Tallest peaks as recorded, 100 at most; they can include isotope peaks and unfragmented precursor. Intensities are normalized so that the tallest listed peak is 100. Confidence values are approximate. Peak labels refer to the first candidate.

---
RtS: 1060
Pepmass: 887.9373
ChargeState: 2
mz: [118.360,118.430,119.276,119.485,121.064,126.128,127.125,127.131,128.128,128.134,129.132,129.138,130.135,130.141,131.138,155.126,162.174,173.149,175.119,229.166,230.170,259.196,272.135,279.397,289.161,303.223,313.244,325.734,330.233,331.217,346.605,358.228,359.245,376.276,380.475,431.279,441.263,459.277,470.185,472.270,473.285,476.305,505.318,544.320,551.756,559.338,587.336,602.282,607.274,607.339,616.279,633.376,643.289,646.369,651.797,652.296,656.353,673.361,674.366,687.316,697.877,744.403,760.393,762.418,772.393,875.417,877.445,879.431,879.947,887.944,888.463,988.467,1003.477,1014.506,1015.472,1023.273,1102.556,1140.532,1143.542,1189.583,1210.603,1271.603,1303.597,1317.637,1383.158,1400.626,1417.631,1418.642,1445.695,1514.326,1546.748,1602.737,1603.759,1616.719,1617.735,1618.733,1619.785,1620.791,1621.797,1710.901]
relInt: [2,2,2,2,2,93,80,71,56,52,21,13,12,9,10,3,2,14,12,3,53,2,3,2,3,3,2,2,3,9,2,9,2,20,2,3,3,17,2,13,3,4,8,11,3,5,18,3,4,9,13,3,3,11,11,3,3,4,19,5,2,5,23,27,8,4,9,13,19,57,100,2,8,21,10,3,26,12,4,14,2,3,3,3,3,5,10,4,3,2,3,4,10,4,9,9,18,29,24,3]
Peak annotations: 175.12 [y1 +R], 289.16 [y2 +N], 473.29 [y4 +AI], 544.32 [y5 +A], 673.36 [y6 +E], 760.39 [y7 +S], 875.42 [y8 +D], 1003.48 [y9 +Q], 1140.53 [y10 +H], 1303.60 [y11 +Y], 1417.63 [y12 +N], 358.23 [b1 +(tmt)-Q], 472.27 [b2 +N], 772.39 [b4 +YH], 1015.47 [b6 +QD], 551.76 [b7^2 +S], 616.28 [b8^2 +E], 651.80 [b9^2 +A], 687.32 [b10^2 +A], 272.14 [y2-NH3], 1400.63 [y12-NH3], 607.27 [b8-H2O^2], 643.29 [b9-NH3^2], 330.23 [a1], 607.34 [a3], 879.43 [precursor-NH3^2], 230.17 [intact tag], 126.13 [reporter], 127.13 [reporter], 127.13 [reporter], 128.13 [reporter], 128.13 [reporter], 129.13 [reporter], 129.14 [reporter], 130.14 [reporter], 130.14 [reporter], 131.14 [reporter], 652.30 [b9^2+i], 1418.64 [y12+i]
Proposed peptide: (tmt)-QNYHQDSEAAINR
Certainty: very strong
Modifications: a TMT 6/10/11-plex tag on the N-terminus; Chemical formula: C71[13C]4H116N23[15N]O26; Mass error: +0.2 ppm; Share of listed intensity explained: 53%; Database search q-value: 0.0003; Measured neutral mass: 1773.860 Da; Residues the ladder does not order: none

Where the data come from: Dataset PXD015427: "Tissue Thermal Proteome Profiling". The biological source of the sample is Rattus norvegicus. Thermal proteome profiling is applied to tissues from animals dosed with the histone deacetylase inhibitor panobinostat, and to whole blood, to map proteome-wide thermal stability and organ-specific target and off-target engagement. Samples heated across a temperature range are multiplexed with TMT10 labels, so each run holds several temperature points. The digestion used trypsin. Mass spectrometer: Q Exactive. Fragmentation method: HCD.